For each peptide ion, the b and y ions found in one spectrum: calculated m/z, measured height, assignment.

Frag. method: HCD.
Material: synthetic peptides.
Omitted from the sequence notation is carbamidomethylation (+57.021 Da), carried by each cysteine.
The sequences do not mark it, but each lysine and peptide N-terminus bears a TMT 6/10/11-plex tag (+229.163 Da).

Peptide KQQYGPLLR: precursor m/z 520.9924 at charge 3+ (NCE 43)
(175.119,82%) (y1)
(249.674,1%) (y4++)
(288.203,7%) (y2)
(294.218,14%) (b1++)
(358.247,19%) (b2++)
(401.287,3%) (y3)
(422.276,50%) (b3++)
(498.340,8%) (y4)
(503.808,25%) (b4++)
(532.319,100%) (b5++)
(555.361,18%) (y5)
(580.845,15%) (b6++)
(587.428,4%) (b1)
(637.387,15%) (b7++)
(693.929,7%) (b8++)
(715.487,2%) (b2)
(718.425,12%) (y6)
(843.545,1%) (b3)
(846.483,5%) (y7)
(974.542,8%) (y8)
(1063.630,3%) (b5)

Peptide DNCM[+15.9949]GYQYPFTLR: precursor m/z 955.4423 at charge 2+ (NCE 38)
(175.119,94%) (y1)
(288.203,22%) (y2)
(345.197,100%) (b1)
(389.251,17%) (y3)
(459.240,46%) (b2)
(536.319,6%) (y4)
(544.282,27%) (y8++)
(619.271,39%) (b3)
(633.372,64%) (y5)
(766.306,3%) (b4)
(796.435,27%) (y6)
(823.328,13%) (b5)
(924.494,17%) (y7)
(986.391,8%) (b6)
(1087.557,8%) (y8)
(1114.449,9%) (b7)
(1144.579,29%) (y9)
(1277.513,3%) (b8)

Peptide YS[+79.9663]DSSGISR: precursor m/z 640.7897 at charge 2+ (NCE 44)
(175.119,83%) (y1)
(262.151,17%) (y2)
(375.235,4%) (y3)
(393.234,29%) (b1)
(432.257,11%) (y4)
(519.289,10%) (y5)
(606.321,100%) (y6)
(675.259,4%) (b3)
(721.348,11%) (y7)
(906.344,3%) (b6)

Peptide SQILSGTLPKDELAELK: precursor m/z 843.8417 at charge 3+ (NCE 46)
(317.202,46%) (b1)
(376.276,32%) (y1)
(445.261,100%) (b2)
(489.360,21%) (y2)
(558.345,52%) (b3)
(618.402,9%) (y3)
(671.429,28%) (b4)
(689.440,11%) (y4)
(750.956,4%) (y9++)
(758.461,12%) (b5)
(799.980,3%) (b11++)
(802.524,5%) (y5)
(815.482,13%) (b6)
(864.501,2%) (b12++)
(916.530,14%) (b7)
(931.566,5%) (y6)
(1029.614,5%) (b8)
(1046.593,3%) (y7)
(1500.904,1%) (y9)

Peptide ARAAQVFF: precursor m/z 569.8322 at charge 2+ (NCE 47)
(166.086,38%) (y1)
(300.195,32%) (b4++)
(301.207,20%) (b1)
(313.155,20%) (y2)
(364.224,100%) (b5++)
(413.758,11%) (b6++)
(457.308,15%) (b2)
(528.346,10%) (b3)
(599.383,61%) (b4)
(727.441,63%) (b5)
(838.457,4%) (y7)

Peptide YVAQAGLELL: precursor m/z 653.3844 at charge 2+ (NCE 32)
(132.102,7%) (y1)
(245.186,24%) (y2)
(374.229,1%) (y3)
(393.234,4%) (b1)
(492.302,9%) (b2)
(563.339,13%) (b3)
(691.398,31%) (b4)
(762.435,24%) (b5)
(819.456,100%) (b6)
(932.540,23%) (b7)
(1061.583,52%) (b8)
(1174.667,1%) (b9)